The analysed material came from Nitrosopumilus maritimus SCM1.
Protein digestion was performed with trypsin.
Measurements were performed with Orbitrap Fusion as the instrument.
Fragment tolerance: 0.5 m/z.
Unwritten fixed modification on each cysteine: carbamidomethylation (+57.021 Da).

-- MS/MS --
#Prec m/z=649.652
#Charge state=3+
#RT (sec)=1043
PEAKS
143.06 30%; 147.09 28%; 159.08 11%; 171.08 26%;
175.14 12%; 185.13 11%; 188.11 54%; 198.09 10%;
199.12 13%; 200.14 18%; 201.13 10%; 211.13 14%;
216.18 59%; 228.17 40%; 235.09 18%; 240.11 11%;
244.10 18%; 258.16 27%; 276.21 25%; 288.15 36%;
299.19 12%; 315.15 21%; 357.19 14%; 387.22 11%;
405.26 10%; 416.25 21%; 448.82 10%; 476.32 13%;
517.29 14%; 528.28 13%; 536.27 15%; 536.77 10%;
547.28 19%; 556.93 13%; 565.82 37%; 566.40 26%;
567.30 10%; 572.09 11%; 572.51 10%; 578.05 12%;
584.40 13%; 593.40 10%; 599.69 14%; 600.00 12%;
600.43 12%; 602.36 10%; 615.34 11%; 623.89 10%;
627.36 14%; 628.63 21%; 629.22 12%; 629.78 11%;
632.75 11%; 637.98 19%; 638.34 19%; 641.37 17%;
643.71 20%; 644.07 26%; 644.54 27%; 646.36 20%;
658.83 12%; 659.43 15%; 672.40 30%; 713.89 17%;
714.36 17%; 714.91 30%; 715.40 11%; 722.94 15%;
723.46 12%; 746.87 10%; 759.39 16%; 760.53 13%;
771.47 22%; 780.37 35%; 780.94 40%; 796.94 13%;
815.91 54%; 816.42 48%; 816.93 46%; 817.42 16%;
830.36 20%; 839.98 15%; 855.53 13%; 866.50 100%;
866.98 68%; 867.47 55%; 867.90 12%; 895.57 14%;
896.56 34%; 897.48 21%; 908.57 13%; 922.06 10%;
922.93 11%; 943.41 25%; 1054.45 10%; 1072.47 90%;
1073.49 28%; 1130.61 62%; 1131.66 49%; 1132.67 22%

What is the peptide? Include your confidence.
NTTADQWPHHLVAAEEK, 0.99

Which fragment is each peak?
y1 = 147.09; y2 = 276.21; y3 = 405.26; y4 = 476.32; y5 = 547.28; y6 = 646.36; y7 = 759.39; y8 = 896.56; y10 = 1130.61; y10²⁺ = 565.82; y11²⁺ = 658.83; y12²⁺ = 722.94; y13²⁺ = 780.37; y14²⁺ = 815.91; y15²⁺ = 866.50; b2 = 216.18; y2-H2O = 258.16; y3-H2O = 387.22; b2-H2O = 198.09; b2-NH3 = 199.12; b3-H2O = 299.19; a2 = 188.11; y8²⁺ or b8-H2O²⁺ = 448.82; y9²⁺ or b9-H2O²⁺ = 517.29; imm W = 159.08; y8 iso1 = 897.48; y10 iso1 = 1131.66

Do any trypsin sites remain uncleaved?
Missed cleavages: none.

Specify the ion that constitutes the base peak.
The identity of the m/z 866.50 peak is y15²⁺: the last 15 residues (TADQWPHHLVAAEEK), charge 2+.

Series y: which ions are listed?
y1, y2, y3, y4, y5, y6, y7, y8, y10, y11, y12, y13, y14 and y15.

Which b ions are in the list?
b2.